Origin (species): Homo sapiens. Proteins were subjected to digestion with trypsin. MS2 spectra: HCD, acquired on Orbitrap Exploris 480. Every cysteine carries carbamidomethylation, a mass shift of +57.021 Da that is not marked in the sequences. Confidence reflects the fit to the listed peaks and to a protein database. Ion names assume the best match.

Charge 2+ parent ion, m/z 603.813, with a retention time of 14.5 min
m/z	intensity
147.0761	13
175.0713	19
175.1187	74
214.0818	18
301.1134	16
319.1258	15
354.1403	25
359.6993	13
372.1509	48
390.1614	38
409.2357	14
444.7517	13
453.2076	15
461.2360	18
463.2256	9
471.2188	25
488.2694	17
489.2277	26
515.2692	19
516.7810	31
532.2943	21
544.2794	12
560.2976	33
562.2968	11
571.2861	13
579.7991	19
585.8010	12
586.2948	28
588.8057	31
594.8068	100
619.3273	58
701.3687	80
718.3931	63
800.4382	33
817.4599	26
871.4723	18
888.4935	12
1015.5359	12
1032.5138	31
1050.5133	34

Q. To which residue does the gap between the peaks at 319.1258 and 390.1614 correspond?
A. Gap: 71.0356 | Match: alanine (A) | Residue mass: 71.0371

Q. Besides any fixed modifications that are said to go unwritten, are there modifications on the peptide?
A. None to report.

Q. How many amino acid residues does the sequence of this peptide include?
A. It has 13 residues.

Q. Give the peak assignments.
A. 175.12 y1 +R | 532.29 y5 | 619.33 y6 +S | 718.39 y7 +V | 359.70 y7++ | 817.46 y8 +V | 409.24 y8++ | 888.49 y9 +A | 444.75 y9++ | 488.27 y10++ +S | 516.78 y11++ +G | 560.30 y12++ +S | 175.07 b2 +SS | 319.13 b4 +GS | 390.16 b5 +A | 489.23 b6 +V | 1032.51 b12 | 515.27 y5-NH3 | 701.37 y7-NH3 | 800.44 y8-NH3 | 871.47 y9-NH3 | 1015.54 y11-NH3 | 214.08 b3-H2O | 301.11 b4-H2O | 372.15 b5-H2O | 471.22 b6-H2O | 147.08 a2 | 461.24 a6 | 594.81 precursor-H2O++

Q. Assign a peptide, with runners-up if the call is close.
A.
1. SSGSAVVSGGSRR 99%